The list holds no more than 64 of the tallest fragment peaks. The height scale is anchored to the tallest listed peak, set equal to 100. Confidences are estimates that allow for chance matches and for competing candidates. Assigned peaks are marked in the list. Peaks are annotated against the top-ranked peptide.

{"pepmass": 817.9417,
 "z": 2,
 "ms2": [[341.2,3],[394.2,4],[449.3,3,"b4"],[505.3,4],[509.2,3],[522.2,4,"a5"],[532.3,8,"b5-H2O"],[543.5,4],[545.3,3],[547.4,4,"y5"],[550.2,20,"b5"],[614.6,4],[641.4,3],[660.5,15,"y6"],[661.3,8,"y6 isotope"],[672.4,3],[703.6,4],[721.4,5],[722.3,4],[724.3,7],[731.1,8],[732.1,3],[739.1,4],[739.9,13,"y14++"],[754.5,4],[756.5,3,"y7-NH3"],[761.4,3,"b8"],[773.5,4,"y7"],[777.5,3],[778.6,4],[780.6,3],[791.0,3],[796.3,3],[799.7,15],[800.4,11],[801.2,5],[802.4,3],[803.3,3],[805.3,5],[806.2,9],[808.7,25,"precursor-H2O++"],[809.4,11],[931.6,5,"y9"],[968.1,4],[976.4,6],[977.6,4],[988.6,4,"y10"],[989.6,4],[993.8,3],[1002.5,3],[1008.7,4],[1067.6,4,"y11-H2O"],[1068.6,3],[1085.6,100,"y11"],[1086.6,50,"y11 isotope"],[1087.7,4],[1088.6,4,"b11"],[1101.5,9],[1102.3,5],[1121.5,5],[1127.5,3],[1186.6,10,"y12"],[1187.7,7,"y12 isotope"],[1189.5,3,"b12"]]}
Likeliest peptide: GVYETPGGTILTTAVR, 99%
Modifications: none
Molecular formula: C72H119N19O24
Calculated monoisotopic mass: 1633.8675 Da
Error: +0.8 ppm
Bond coverage: 10 of 15
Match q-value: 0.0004
Source protein: argininosuccinate synthase (KP509_16G053400, A0A8T2T0D4)
Residues: 368-383
Protein's organism: Ceratopteris richardii
Measured neutral mass: 1633.869 Da
Residues whose order the peaks leave open: G1-V2, Y3-E4, T13-R16

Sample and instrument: The specimen is from Ceratopteris richardii. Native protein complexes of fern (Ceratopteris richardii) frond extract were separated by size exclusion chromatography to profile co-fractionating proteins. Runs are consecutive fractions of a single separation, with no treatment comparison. Conditions of this sample: run type: fraction series; material: frond extract; extract: native extract, size exclusion chromatography. enzyme=trypsin. Instrument: Orbitrap Fusion. Fragment m/z values are accurate only to about 0.5.